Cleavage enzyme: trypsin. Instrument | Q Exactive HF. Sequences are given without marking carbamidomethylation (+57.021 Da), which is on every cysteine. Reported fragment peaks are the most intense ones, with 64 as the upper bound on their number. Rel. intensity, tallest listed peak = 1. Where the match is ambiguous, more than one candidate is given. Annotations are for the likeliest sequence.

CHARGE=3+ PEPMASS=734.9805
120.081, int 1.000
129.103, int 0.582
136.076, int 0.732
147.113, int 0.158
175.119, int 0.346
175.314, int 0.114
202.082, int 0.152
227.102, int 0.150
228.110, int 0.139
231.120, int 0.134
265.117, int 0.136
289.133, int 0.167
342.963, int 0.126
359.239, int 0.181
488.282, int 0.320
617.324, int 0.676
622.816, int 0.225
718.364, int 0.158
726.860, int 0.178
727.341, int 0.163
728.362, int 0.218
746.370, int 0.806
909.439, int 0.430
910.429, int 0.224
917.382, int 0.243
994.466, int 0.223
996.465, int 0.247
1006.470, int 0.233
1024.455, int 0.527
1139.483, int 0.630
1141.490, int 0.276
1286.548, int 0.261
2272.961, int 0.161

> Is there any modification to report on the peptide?
The answer is no.

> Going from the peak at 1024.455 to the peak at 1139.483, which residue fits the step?
Between the peaks lies a gap of 115.028, matching aspartate (D), for which the residue mass is 115.027.

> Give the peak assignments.
120.081 Imm-F; 136.076 Imm-Y; 175.119 y1; 202.082 internal SN; 289.133 b2; 359.239 y3; 488.282 y4; 617.324 y5; 728.362 y6-H2O; 746.370 y6; 909.439 y7; 917.382 b9; 1024.455 y8; 1139.483 y9; 1286.548 y10

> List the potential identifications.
{"CKGPGDTSNFDDYEEEALR": 0.98}

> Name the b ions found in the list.
b2 and b9.

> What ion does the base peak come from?
The ion Imm-F accounts for m/z 120.081: the immonium ion of phenylalanine.